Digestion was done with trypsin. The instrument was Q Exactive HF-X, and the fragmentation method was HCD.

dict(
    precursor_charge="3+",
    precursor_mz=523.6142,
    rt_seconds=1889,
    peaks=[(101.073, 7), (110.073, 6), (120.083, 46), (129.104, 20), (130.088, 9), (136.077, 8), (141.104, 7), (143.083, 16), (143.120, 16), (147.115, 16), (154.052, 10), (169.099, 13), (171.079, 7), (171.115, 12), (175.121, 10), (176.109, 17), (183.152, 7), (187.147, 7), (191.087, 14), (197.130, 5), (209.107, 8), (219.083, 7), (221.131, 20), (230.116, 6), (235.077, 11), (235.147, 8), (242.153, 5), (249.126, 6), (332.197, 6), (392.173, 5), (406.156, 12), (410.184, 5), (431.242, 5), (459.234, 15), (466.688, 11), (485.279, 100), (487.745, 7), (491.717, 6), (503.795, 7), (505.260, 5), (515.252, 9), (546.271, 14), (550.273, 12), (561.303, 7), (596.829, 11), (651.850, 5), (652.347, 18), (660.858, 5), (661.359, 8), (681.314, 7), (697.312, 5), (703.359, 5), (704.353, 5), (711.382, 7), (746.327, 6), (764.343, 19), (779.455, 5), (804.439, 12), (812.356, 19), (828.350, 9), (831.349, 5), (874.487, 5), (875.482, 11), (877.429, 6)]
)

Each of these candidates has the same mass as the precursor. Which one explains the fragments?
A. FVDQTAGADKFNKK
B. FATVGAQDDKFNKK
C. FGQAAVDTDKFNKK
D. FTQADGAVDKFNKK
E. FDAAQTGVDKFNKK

D, FTQADGAVDKFNKK.

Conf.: firm
Peaks accounted for: 101.073 -> immonium Q | 120.083 -> immonium F | 129.104 -> y1-H2O | 130.088 -> y1-NH3 | 147.115 -> y1 | 221.131 -> a2 | 249.126 -> b2 | 503.795 -> y9²⁺ | 561.303 -> y10²⁺ | 596.829 -> y11²⁺ | 651.850 -> y12-H2O²⁺ | 652.347 -> y12-NH3²⁺ | 660.858 -> y12²⁺ | 661.359 -> y12²⁺+i | 711.382 -> y13²⁺ | 779.455 -> y6